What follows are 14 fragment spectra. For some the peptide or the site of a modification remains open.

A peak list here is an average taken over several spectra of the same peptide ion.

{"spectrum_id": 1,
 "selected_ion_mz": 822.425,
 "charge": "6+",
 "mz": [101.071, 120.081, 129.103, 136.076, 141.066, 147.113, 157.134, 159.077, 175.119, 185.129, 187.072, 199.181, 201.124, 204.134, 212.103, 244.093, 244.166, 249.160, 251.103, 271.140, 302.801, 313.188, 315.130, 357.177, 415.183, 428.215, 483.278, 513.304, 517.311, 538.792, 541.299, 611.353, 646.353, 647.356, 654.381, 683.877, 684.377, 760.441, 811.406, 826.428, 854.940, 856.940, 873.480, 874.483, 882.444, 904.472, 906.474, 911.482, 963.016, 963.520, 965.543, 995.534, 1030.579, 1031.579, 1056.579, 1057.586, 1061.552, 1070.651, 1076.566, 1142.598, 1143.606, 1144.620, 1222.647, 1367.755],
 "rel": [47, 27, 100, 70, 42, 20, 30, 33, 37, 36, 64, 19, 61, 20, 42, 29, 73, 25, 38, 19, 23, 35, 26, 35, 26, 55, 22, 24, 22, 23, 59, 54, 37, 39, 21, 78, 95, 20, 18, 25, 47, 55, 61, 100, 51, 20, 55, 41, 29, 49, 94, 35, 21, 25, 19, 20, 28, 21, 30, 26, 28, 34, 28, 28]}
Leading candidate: ADIDYNTSEAHTTYGVIGVKVWIFKGEILGGMAAVEQPEKPAAQPK
Posterior probability: 0.60
Annotation:
imm(Q) 101.071
imm(F) 120.081
y1-H2O 129.103
imm(Y) 136.076
y1 147.113
a2 159.077
b2 187.072
y2 244.166
int(AAQ) 271.140
int(VEQ) 357.177
b4 415.183
int(AVEQ) 428.215
y9++ 483.278
y10-NH3++ 538.792
y6 611.353
y16++ 826.428
y17++ 854.940
y18++ 911.482
y9 965.543
y10-NH3 1076.566
y11 1222.647

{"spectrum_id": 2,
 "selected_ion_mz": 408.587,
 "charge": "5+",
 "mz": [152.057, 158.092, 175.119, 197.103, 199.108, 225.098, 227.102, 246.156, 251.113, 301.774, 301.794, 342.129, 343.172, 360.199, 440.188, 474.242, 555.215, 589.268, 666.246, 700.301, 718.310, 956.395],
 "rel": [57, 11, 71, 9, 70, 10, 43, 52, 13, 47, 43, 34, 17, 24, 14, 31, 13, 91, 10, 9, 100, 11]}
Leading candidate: (ac)-AHSHSHTSSHLPEDNNAR
Posterior probability: 0.90
Intensity explained: 76%
Annotation:
y1-NH3 158.092
y1 175.119
int(HS-CO) 197.103
int(PE-CO) 199.108
int(HS) 225.098
int(PE) 227.102
y2 246.156
b2 251.113
int(PED) 342.129
y3-NH3 343.172
y3 360.199
y4 474.242
y5 589.268
y6-H2O 700.301
y6 718.310
b9-H2O 956.395

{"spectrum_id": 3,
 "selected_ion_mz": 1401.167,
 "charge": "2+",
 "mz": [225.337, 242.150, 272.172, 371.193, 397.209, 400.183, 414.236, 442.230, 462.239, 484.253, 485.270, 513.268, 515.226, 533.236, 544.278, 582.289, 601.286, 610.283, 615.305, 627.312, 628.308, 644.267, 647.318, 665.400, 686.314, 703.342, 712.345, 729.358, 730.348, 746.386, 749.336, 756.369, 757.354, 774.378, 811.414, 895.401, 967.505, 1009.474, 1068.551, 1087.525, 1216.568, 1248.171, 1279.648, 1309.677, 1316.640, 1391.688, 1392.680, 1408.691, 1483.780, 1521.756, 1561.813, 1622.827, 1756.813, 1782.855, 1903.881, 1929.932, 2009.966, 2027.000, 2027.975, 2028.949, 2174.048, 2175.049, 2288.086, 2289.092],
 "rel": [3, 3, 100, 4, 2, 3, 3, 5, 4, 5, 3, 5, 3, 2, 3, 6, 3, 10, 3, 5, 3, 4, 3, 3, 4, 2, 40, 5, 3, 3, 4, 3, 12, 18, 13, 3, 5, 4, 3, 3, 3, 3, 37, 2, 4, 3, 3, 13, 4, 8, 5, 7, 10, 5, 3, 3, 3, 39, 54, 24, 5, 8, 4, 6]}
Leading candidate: AGIEAAN(deam)FPFC(cam)TIEPNTGVVPMPDPR
Posterior probability: 0.99
Intensity explained: 53%
Annotation:
b3 242.150
y2 272.172
b4 371.193
a5 414.236
b5 442.230
y4 484.253
a6 485.270
b6 513.268
b7-H2O 610.283
y6 712.345
b8-H2O 757.354
y7 811.414
y9 967.505
y10 1068.551
y19++ 1087.525
y12 1279.648
y13 1408.691
y15 1622.827
y16 1782.855
y17 1929.932
y18-NH3 2009.966
y19 2174.048
y19 13C 2175.049
y20 2289.092

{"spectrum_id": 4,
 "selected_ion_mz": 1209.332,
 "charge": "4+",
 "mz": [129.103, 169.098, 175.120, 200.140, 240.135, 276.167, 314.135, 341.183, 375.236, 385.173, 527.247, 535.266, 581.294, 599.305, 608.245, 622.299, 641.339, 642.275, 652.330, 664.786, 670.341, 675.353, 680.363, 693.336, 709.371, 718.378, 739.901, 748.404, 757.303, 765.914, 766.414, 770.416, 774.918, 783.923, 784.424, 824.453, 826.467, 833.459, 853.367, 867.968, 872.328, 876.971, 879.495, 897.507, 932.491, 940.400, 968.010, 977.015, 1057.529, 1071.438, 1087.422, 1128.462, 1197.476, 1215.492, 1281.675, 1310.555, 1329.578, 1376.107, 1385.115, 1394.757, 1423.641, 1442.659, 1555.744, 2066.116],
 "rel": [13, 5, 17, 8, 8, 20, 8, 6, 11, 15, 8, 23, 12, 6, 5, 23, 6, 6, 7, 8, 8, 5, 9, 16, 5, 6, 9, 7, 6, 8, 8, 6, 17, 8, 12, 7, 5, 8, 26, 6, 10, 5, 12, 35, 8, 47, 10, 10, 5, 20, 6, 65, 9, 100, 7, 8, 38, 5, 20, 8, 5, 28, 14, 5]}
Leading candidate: AKPLAESSIPSEALTAVSEALPAATADDDDSQQLLLSGMSC(cam)ASC(cam)VTR
Posterior probability: 0.98
Intensity explained: 77%
Annotation:
int(PA) 169.098
y1 175.120
b2 200.140
int(PAA) 240.135
y2 276.167
int(PSE) 314.135
int(PAAT) 341.183
y3 375.236
int(PSEA) 385.173
int(PAATAD) 527.247
y4 535.266
int(PSEALT) 599.305
y11++ 608.245
y5 622.299
b13++ 641.339
y12++ 664.786
b7-NH3 680.363
y6 693.336
b15++ 748.404
b8-H2O 766.414
b16-H2O++ 774.918
b16++ 783.923
b8 784.424
b17-H2O++ 824.453
b17++ 833.459
y7 853.367
b18-H2O++ 867.968
b18++ 876.971
b9-H2O 879.495
b9 897.507
b19-H2O++ 932.491
y8 940.400
b20-H2O++ 968.010
b20++ 977.015
y9 1071.438
y10 1128.462
y11-H2O 1197.476
y11 1215.492
b13 1281.675
y26-H2O++ 1376.107
y26++ 1385.115
b14 1394.757
y13-H2O 1423.641
b21 2066.116

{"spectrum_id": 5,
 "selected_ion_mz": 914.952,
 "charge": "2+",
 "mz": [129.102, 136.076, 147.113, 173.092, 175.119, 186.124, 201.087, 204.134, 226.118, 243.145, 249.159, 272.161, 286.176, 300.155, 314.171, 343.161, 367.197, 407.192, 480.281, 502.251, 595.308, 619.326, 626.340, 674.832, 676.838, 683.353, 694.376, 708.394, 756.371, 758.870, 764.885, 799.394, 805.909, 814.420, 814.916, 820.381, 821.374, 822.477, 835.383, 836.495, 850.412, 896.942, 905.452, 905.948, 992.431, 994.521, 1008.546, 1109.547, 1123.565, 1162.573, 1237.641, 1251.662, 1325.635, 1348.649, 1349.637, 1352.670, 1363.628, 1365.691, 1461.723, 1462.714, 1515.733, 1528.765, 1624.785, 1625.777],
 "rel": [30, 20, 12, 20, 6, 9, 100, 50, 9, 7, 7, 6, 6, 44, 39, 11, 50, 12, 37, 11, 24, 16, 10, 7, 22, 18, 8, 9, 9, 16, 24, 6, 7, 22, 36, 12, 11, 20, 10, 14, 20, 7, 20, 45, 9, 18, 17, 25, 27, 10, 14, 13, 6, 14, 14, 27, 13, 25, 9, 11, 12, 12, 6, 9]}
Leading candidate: AEIYN(deam)KDGN(deam)KVDLYGK
Posterior probability: 0.99
Intensity explained: 59%
Annotation:
y1-H2O 129.102
imm(Y) 136.076
y1 147.113
a2 173.092
y2-H2O 186.124
b2 201.087
y2 204.134
a3 286.176
b3 314.171
y3 367.197
int(YN(deam)K) 407.192
y4 480.281
y5 595.308
y11++ 619.326
y12++ 676.838
y6 694.376
y14-H2O++ 805.909
y14++ 814.916
y7 822.477
b7 835.383
prec-H2O++ 905.948
y9 994.521
y10 1109.547
y11 1237.641
y12 1352.670
b13 1462.714
y13 1515.733
b14 1625.777

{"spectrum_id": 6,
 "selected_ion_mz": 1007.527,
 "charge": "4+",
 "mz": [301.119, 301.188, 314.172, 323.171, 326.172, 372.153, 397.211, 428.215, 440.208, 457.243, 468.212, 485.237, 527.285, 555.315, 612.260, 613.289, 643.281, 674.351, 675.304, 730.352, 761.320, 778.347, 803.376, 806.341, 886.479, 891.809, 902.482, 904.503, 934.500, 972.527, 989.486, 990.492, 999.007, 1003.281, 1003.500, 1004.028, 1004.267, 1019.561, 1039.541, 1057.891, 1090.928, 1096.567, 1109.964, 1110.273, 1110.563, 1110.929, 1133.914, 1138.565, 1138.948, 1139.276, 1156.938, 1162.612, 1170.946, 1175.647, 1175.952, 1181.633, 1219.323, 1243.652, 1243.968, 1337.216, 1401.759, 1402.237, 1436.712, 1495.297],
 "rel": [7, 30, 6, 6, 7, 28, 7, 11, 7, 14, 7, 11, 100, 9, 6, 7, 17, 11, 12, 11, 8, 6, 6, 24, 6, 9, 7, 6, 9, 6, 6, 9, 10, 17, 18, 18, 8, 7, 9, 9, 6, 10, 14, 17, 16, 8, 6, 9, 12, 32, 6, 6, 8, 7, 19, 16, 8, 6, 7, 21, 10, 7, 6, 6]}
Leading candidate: AGDQIQSGVDAAIKPGNTLPMRNIPVGSTVHNVEMKPGK
Posterior probability: 0.90
Intensity explained: 47%
Annotation:
int(GDQ) 301.119
y3 301.188
b4 372.153
a5 457.243
b5-NH3 468.212
b5 485.237
y15+++ 527.285
b6 613.289
y25+++ 891.809
y8 902.482
y26+++ 934.500
prec-NH3++++ 1003.281
y29+++ 1019.561
y9 1039.541
y30+++ 1057.891
y31+++ 1090.928
y33+++ 1138.948
y33+++ 13C 1139.276
y34+++ 1181.633
y35+++ 1219.323
y25++ 1337.216

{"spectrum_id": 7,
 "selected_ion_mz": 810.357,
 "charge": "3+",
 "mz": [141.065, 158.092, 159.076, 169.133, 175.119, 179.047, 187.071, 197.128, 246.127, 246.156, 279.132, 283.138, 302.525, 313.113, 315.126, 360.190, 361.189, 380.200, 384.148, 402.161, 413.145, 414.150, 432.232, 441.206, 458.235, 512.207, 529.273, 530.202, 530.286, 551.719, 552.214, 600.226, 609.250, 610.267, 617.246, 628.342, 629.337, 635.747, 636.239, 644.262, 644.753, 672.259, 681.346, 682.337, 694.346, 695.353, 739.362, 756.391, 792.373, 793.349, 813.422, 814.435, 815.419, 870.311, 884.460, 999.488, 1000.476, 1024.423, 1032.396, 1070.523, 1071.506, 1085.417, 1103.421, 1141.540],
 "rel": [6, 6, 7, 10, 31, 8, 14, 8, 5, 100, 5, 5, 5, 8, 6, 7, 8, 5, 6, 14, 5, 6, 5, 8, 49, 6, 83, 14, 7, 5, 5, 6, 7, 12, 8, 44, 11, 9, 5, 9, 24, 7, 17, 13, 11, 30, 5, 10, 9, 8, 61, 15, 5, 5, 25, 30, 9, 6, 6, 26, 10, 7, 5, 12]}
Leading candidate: ADSGAQSN(deam)N(deam)GQANAAADAGQVAPDAR
Posterior probability: 0.95
Intensity explained: 66%
Annotation:
y1-NH3 158.092
a2 159.076
y1 175.119
b2 187.071
y2 246.156
b4-H2O 313.113
int(ADAG) 315.126
y3 361.189
b5-H2O 384.148
b5 402.161
y4-NH3 441.206
y4 458.235
b6-H2O 512.207
y5 529.273
b7-NH3 600.226
b7 617.246
y6 628.342
y6 13C 629.337
y7-NH3 739.362
y7 756.391
y8 813.422
y8 13C 814.435
y9 884.460
y10 999.488
y10 13C 1000.476
b11 1032.396
y11 1070.523
b12-H2O 1085.417
b12 1103.421

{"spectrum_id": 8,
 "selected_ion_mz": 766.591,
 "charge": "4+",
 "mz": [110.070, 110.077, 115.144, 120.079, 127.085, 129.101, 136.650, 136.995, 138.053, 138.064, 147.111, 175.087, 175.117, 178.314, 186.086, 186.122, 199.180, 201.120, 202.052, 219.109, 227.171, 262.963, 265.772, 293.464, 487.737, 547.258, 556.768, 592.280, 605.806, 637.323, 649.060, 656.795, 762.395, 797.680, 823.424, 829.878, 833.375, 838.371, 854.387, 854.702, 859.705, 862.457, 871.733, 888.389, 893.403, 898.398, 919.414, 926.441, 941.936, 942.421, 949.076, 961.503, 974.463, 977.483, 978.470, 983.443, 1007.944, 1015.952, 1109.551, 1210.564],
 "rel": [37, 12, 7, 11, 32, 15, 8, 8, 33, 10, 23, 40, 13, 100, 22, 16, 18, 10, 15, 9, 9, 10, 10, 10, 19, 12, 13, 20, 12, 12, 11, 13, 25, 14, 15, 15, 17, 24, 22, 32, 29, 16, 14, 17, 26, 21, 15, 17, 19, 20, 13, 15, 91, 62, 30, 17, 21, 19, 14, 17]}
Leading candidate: AM(ox)ANVGEMTLM(ox)SHFAEAEHPDGISGAMAR
Posterior probability: 0.35
Lower-ranked matches: AM(ox)ANVGEM(ox)TLMSHFAEAEHPDGISGAMAR [0.35]; AMANVGEM(ox)TLM(ox)SHFAEAEHPDGISGAMAR [0.15]
The doubt is over which residue is modified.
Annotation for the first candidate:
imm(H) 110.070
imm(F) 120.079
y1 175.117
y10++ 487.737
y11-H2O++ 547.258
y6 592.280
y8 762.395
y16++ 829.878
y24+++ 854.387
y17++ 898.398
y18++ 941.936
y27+++ 949.076
y10 974.463

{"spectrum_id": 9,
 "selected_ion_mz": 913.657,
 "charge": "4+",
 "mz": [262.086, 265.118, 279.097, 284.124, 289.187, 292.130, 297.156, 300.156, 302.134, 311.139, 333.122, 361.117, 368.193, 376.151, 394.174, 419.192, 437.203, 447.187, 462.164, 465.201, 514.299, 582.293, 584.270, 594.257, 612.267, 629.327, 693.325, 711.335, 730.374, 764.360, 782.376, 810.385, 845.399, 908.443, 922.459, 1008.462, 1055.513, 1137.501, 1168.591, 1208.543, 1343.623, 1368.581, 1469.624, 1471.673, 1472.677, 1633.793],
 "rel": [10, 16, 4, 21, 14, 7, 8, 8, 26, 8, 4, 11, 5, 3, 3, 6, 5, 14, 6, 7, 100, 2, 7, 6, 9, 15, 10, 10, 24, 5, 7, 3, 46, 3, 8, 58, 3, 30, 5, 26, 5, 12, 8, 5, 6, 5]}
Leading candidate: AETYFVALDDTGHVIN(deam)SGYQTC(cam)AEYDTDPQAAK
Posterior probability: 0.90
Intensity explained: 90%
Annotation:
int(TC(cam)) 262.086
int(TY) 265.118
int(YD) 279.097
b3-H2O 284.124
y3 289.187
int(YQ) 292.130
int(PQA) 297.156
int(ALD) 300.156
b3 302.134
int(YF) 311.139
int(TC(cam)A) 333.122
int(C(cam)AE) 361.117
int(PQAA) 368.193
a4 437.203
b4-H2O 447.187
int(TC(cam)AE) 462.164
b4 465.201
y5 514.299
a5 584.270
b5-H2O 594.257
b5 612.267
y6 629.327
b6-H2O 693.325
b6 711.335
y7 730.374
b7-H2O 764.360
b7 782.376
y8 845.399
y9 1008.462
y10 1137.501
y11 1208.543
y12 1368.581
y13 1469.624

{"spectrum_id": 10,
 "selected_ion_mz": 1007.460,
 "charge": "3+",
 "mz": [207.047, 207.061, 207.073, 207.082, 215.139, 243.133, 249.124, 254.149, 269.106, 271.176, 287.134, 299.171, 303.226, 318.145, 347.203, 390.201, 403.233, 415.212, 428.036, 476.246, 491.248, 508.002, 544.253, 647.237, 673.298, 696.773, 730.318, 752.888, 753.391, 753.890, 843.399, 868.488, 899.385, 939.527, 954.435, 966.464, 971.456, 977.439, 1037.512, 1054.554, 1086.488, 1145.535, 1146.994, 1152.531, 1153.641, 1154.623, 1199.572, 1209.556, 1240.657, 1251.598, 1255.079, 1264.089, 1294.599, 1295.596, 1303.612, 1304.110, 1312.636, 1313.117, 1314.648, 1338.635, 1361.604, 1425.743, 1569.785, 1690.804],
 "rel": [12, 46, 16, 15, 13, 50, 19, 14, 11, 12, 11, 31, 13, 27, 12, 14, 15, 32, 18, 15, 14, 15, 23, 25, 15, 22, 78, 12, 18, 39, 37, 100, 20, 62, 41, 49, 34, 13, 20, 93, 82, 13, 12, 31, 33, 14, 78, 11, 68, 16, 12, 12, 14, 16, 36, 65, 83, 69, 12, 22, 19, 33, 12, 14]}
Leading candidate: ANLPGYLGNC(cam)H(ph)SSGTVILDQLGEEHMK
Posterior probability: 0.90
Intensity explained: 28%
Annotation:
int(HM) 269.106
a3 271.176
b3 299.171
int(PGY) 318.145
y3 415.212
y4 544.253
y5 673.298
y6 730.318
y7 843.399
y8-NH3 954.435
y8 971.456
y9 1086.488
y10 1199.572
y24++ 1361.604
y14 1569.785

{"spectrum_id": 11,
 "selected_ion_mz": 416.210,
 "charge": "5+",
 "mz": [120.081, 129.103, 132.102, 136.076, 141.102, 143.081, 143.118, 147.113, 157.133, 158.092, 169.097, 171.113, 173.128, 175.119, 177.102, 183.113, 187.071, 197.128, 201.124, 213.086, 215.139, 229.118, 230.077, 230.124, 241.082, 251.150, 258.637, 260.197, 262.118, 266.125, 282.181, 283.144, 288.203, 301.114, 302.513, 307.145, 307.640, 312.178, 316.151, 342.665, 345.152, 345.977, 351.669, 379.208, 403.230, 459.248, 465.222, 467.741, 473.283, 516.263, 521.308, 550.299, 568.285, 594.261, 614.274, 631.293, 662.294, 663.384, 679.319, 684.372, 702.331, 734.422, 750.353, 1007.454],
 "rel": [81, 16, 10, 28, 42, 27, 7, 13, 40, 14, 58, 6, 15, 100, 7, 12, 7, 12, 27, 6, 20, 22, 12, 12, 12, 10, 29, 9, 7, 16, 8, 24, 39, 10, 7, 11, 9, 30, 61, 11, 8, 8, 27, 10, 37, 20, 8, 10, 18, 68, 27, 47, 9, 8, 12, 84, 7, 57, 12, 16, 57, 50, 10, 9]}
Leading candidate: AAIDNAIHQAQELAN(deam)GFHR
Posterior probability: 0.90
Intensity explained: 51%
Annotation:
imm(F) 120.081
b2 143.081
y1-NH3 158.092
y1 175.119
int(AN(deam)) 187.071
int(ID-CO) 201.124
int(ID) 229.118
int(DN) 230.077
y3++ 230.124
int(IH) 251.150
y4++ 258.637
int(HQ) 266.125
int(DNA) 301.114
y5-NH3++ 307.640
y2 312.178
y5++ 316.151
y6++ 351.669
int(IHQ) 379.208
y3 459.248
int(HQAQ) 465.222
b9++ 467.741
y4 516.263
y5-NH3 614.274
y5 631.293
y6 702.331

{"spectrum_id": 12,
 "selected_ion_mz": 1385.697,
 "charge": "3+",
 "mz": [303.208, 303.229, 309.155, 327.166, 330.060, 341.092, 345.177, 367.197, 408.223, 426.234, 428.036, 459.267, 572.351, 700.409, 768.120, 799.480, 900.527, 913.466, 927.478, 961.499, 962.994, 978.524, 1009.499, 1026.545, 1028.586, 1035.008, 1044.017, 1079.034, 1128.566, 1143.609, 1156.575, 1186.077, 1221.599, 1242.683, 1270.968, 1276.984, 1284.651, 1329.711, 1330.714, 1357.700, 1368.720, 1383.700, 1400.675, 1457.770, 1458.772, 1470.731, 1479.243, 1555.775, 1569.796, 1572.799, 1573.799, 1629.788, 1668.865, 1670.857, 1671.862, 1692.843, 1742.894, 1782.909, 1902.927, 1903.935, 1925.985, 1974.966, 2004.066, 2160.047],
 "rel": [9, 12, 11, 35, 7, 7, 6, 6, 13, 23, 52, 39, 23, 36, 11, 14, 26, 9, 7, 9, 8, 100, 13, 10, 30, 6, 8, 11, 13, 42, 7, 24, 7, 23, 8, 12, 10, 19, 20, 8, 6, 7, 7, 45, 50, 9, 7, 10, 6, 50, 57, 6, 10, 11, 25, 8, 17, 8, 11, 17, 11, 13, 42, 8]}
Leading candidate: AALAAATTVN(deam)GGTVHFKGEVVN(deam)AAC(cam)AVDAGSVDQTVQLGQVR
Posterior probability: 0.90
Intensity explained: 50%
Annotation:
int(AATT) 345.177
y4 459.267
y5 572.351
y6 700.409
y7 799.480
y8 900.527
y9 1028.586
y10 1143.609
y11 1242.683
y12 1329.711
y12 13C 1330.714
y13-H2O 1368.720
y14 1457.770
y14 13C 1458.772
y15-NH3 1555.775
y30-H2O++ 1569.796
y15 1572.799
y15 13C 1573.799
b18 1668.865
y16 1671.862
y17 1742.894
y18 1902.927
y18 13C 1903.935
y21 2160.047

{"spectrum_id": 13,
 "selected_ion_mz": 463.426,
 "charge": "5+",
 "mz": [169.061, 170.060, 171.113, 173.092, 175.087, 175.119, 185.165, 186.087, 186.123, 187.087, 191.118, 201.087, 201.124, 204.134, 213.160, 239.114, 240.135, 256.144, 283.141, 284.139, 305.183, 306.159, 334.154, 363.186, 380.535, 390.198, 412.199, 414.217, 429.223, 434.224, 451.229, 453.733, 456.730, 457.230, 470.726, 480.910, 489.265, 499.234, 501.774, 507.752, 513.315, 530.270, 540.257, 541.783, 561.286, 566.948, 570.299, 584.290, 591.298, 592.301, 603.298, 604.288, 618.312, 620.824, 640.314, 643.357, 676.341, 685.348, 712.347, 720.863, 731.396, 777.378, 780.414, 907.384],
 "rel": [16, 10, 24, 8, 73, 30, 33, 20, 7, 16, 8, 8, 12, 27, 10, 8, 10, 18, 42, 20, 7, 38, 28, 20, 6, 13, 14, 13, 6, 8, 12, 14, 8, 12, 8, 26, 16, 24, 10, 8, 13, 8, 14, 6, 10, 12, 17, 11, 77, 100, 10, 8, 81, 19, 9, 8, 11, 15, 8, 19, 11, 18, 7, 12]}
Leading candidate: AN(deam)PWQQFAETHNKGDRVEGK
Posterior probability: 0.75
Lower-ranked matches: ANPWQ(deam)QFAETHNKGDRVEGK [0.05]; ANPWQQ(deam)FAETHNKGDRVEGK [0.05]
The doubt is over which residue is modified.
Annotation for the first candidate:
b2-H2O 169.061
y2-H2O 186.123
y2 204.134
y10+++ 380.535
y11+++ 414.217
y12+++ 457.230
y13+++ 480.910
y9++ 501.774
y10++ 570.299
y11++ 620.824
y12-H2O++ 676.341
y12++ 685.348
y13-NH3++ 712.347
y13++ 720.863

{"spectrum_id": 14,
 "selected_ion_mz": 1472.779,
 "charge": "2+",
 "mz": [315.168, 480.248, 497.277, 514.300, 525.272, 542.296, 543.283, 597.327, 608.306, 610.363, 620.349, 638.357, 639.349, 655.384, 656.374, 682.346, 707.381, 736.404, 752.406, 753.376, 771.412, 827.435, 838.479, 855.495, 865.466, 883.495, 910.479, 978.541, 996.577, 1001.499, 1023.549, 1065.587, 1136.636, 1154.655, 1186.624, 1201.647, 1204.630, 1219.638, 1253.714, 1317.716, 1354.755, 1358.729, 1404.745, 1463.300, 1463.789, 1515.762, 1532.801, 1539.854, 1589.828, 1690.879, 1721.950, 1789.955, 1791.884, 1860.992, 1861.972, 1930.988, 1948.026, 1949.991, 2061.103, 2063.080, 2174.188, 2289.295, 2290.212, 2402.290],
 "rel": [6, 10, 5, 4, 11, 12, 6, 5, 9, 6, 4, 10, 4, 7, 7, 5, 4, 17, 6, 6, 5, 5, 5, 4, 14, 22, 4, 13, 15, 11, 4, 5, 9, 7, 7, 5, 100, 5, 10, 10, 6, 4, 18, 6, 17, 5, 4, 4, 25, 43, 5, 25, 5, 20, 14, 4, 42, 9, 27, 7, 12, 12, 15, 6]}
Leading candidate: AGVSN(deam)LLDILSAVTGQSIPELEKQFEGK
Posterior probability: 0.99
Intensity explained: 70%
Annotation:
b4 315.168
y4 480.248
b6-H2O 525.272
b6 543.283
int(PELEK) 597.327
y5 608.306
b7-H2O 638.357
b7-NH3 639.349
b7 656.374
y6 736.404
b8-H2O 753.376
y7 865.466
y8 978.541
y10-H2O 1186.624
y22++ 1201.647
y10 1204.630
y11 1317.716
y12 1404.745
prec-H2O++ 1463.789
y13-NH3 1515.762
y13 1532.801
y14 1589.828
y15 1690.879
y16 1789.955
y17 1860.992
y17 13C 1861.972
y18-NH3 1930.988
y18 1948.026
b20-NH3 1949.991
y19 2061.103
b21-NH3 2063.080
y20 2174.188
y22 2402.290

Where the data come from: Taxonomy: Escherichia coli. MS2 fragmentation method: HCD.